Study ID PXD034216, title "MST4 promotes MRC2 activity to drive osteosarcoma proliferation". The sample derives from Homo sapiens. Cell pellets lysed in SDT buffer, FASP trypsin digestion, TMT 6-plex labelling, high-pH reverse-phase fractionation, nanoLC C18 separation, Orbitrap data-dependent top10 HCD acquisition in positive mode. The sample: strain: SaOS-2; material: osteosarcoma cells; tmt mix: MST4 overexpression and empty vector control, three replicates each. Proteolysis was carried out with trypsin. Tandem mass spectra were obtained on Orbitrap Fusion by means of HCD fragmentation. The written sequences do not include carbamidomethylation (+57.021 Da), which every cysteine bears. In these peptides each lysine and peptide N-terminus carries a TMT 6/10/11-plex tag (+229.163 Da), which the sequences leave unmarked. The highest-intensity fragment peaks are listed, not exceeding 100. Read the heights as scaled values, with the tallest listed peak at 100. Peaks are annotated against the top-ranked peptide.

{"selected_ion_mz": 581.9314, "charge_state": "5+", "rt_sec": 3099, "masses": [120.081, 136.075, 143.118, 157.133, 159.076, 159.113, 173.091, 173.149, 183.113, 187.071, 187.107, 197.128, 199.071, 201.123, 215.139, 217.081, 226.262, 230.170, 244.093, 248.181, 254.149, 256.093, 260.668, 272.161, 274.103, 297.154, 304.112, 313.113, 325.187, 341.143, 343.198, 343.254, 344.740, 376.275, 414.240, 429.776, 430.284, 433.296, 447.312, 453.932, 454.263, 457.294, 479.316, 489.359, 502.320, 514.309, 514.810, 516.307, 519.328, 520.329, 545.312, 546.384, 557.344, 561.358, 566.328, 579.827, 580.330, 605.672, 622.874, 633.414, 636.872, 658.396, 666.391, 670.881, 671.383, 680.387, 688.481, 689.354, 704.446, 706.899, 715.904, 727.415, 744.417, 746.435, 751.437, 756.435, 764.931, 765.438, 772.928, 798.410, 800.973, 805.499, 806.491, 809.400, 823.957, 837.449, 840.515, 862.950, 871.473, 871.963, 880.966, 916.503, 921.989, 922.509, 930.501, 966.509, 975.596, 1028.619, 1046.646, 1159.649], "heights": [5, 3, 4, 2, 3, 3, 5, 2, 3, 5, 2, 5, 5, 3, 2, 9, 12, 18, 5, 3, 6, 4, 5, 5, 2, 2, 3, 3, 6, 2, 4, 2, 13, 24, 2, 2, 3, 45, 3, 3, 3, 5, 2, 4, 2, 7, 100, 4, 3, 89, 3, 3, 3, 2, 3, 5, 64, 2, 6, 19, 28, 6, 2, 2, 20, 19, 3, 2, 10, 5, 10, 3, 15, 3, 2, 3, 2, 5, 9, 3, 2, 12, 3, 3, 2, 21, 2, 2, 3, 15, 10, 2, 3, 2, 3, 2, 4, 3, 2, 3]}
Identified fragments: y1 +K at 376.275, y2 +G at 433.296, y3 +S at 520.329, y3^2 at 260.668, y4 +I at 633.414, y5 +A at 704.446, y6 +T at 805.499, y8 +GI at 975.596, y9 +A at 1046.646, b2 +TK at 688.481, b2^2 at 344.740, b4^2 +PQ at 457.294, b5 +D at 1028.619, b5^2 at 514.810, b6 +M at 1159.649, b6^2 at 580.330, b7^2 +I at 636.872, b8^2 +S at 680.387, b9^2 +A at 715.904, b10^2 +G at 744.417, b11^2 +G at 772.928, b12^2 +E at 837.449, b13^2 +S at 880.966, b14^2 +V at 930.501, y3-18 at 502.320, y15-18^2 at 764.931, b8-18^2 at 671.383, b9-18^2 at 706.899, b13-18^2 at 871.963, b14-17^2 at 921.989, internal SA at 159.076, internal SV-28 at 159.113, internal TA at 173.091, internal IS-18 at 183.113, internal GE at 187.071, internal SV at 187.107, internal IT-18 at 197.128, internal ES-18 at 199.071, internal IS at 201.123, internal IT at 215.139, internal ES at 217.081, internal QD at 244.093, internal ISA-18 at 254.149, internal GES-18 at 256.093, internal ISA at 272.161, internal GES at 274.103, internal PQD at 341.143, internal AGIT at 343.198, tag ion at 230.170
Likeliest peptide: TKPQDMISAGGESVAGITAISGK [99%]
Mods: only the fixed ones | Mass error: +0.2 ppm | Bonds covered: 19 of 22 | Protein match: Calpastatin (CAST, P20810) | Protein positions: 101-123 | Residues the ladder does not order: T1-K2, P3-Q4, G16-I17